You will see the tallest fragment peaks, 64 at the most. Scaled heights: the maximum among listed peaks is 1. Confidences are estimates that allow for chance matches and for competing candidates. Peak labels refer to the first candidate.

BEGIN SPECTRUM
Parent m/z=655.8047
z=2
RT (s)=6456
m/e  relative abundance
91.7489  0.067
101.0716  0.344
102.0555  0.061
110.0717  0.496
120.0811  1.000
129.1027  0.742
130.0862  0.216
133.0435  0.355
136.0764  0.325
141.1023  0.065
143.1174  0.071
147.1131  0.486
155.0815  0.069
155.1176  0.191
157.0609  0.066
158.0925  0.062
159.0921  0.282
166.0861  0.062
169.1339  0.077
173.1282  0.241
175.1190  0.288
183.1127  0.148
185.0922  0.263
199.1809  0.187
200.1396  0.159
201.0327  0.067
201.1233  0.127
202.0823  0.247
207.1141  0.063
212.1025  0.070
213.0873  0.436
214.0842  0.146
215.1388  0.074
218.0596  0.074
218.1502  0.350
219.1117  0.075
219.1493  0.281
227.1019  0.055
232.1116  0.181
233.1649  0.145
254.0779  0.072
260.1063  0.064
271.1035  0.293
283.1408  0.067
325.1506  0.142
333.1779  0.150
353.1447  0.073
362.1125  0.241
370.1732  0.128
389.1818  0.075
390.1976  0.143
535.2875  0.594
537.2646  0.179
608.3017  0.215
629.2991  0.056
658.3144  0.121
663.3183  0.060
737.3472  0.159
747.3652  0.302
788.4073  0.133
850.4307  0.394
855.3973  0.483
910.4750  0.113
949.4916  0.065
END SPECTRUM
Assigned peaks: 102.0555: Imm-E, 120.0811: Imm-F, 129.1027: y1-H2O, 130.0862: y1-NH3, 133.0435: Imm-C(cam), 147.1131: y1, 200.1396: y2-H2O, 201.1233: y2-NH3, 202.0823: b2, 218.1502: y2, 333.1779: y3, 362.1125: b3, 390.1976: y4, 537.2646: y5, 608.3017: y6, 737.3472: y7, 850.4307: y8, 949.4916: y9
Suggested sequence: SNC(cam)VLEAFGN(deam)AK (99%)
Chemical formula: C55H87N15O20S
Bonds covered: 10 of 11
Neutral mass: 1309.595 Da
Order not fixed by the main ion series: S1-N2

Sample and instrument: The sample was sourced from Homo sapiens. Digestion enzyme: trypsin. Fragmentation type: HCD.